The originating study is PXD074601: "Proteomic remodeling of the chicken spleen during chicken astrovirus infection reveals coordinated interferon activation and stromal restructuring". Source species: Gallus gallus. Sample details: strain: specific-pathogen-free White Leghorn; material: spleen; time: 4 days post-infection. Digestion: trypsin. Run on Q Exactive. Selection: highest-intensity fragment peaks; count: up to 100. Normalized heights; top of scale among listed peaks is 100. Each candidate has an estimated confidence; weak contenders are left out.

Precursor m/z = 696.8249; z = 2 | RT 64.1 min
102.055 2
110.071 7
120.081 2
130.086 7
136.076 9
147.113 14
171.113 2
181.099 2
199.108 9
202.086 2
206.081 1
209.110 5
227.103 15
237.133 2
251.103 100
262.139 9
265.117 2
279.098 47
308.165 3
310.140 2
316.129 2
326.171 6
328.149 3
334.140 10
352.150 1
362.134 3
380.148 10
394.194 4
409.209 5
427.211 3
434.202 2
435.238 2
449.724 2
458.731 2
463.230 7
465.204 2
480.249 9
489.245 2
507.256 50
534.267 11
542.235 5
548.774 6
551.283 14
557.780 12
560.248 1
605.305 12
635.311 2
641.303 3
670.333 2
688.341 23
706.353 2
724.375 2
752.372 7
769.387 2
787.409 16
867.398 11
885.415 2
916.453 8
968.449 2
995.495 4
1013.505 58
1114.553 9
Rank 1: DYTPEVHAAFDK
Reliability: very strong
Mods: none | Calculated mass: 1391.6357 Da | Mass error: -0.4 ppm | Bonds covered: 10 of 11 | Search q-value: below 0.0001 | Protein's organism: Gallus gallus | Observed mass: 1391.635 Da | Residues whose order the peaks leave open: D1-Y2
Matched peaks:
- 147.113: y1
- 262.139: y2
- 409.209: y3
- 480.249: y4
- 551.283: y5
- 688.341: y6
- 787.409: y7
- 916.453: y8
- 458.731: y8(2+)
- 1013.505: y9
- 507.256: y9(2+)
- 1114.553: y10
- 557.780: y10(2+)
- 279.098: b2
- 380.148: b3
- 130.086: y1-NH3
- 670.333: y6-H2O
- 449.724: y8-H2O(2+)
- 995.495: y9-H2O
- 548.774: y10-H2O(2+)
- 362.134: b3-H2O
- 251.103: a2
- 352.150: a3
- 171.113: internal TP-CO
- 199.108: internal TP
- 227.103: internal PE
- 237.133: internal VH
- 265.117: internal YT
- 310.140: internal TPE-H2O
- 326.171: internal PEV
- 328.149: internal TPE
- 334.140: internal AFD
- 427.211: internal HAAF
- 463.230: internal PEVH
- 534.267: internal PEVHA
- 605.305: internal PEVHAA
- 102.055: imm(E)
- 110.071: imm(H)
- 120.081: imm(F)
- 136.076: imm(Y)